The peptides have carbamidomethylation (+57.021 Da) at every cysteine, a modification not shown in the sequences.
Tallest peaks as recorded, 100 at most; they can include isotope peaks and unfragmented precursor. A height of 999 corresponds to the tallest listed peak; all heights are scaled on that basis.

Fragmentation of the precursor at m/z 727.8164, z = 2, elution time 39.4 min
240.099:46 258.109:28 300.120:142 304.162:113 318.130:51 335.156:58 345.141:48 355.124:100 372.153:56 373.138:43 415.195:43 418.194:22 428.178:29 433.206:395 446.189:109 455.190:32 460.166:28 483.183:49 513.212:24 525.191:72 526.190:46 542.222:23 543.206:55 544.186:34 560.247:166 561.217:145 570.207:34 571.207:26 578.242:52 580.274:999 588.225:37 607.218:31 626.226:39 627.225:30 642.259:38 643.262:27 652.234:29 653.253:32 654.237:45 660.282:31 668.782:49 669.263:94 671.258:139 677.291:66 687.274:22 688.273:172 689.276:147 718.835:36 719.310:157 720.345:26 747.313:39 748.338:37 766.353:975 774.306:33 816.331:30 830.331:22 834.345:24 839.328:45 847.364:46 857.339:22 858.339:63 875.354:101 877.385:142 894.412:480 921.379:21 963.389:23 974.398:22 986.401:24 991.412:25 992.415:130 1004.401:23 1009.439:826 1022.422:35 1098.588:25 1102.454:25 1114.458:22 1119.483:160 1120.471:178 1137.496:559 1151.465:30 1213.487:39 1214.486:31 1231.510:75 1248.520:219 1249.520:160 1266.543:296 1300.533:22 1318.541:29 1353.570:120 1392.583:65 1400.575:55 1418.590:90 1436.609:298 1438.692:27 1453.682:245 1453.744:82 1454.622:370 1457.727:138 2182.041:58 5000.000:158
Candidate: TSEQDQWFEER - 99%
Modifications: none; Formula: C62H87N17O24; Calculated mass: 1453.6110 Da; Error: +5.0 ppm; Bond coverage: 9 of 10; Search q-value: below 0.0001; Neutral mass: 1453.618 Da; Residues the ladder does not order: E10-R11
Assignments: EQ-H2O internal at 240.10, EQ internal at 258.11, b3-H2O at 300.12, y2 at 304.16, b3 at 318.13, SEQ internal at 345.14, EQD-H2O internal at 355.12, QDQ internal at 372.15, EQD internal at 373.14, y3-H2O at 415.20, a4 at 418.19, b4-H2O at 428.18, y3 at 433.21, b4 at 446.19, SEQD internal at 460.17, b5-H2O at 543.21, b5-NH3 at 544.19, y8-H2O 2+ at 560.25, b5 at 561.22, y4 at 580.27, y10-NH3 2+ at 668.78, b6-H2O at 671.26, y10 2+ at 677.29, y5-H2O at 748.34, y5 at 766.35, a7 at 847.36, b7-H2O at 857.34, b7 at 875.35, y6-NH3 at 877.39, y6 at 894.41, y7-NH3 at 992.42, y7 at 1009.44, b8 at 1022.42, y8-H2O at 1119.48, y8-NH3 at 1120.47, y8 at 1137.50, b9 at 1151.47, y9-H2O at 1248.52, y9-H2O M+1 at 1249.52, y9 at 1266.54, y10 at 1353.57, precursor at 1454.62

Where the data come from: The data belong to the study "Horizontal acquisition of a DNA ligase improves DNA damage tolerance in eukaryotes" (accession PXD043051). Sample origin: Adineta vaga. Sample conditions: material: whole animal soluble protein extract. Proteolysis was carried out with trypsin. The instrument used was timsTOF Pro.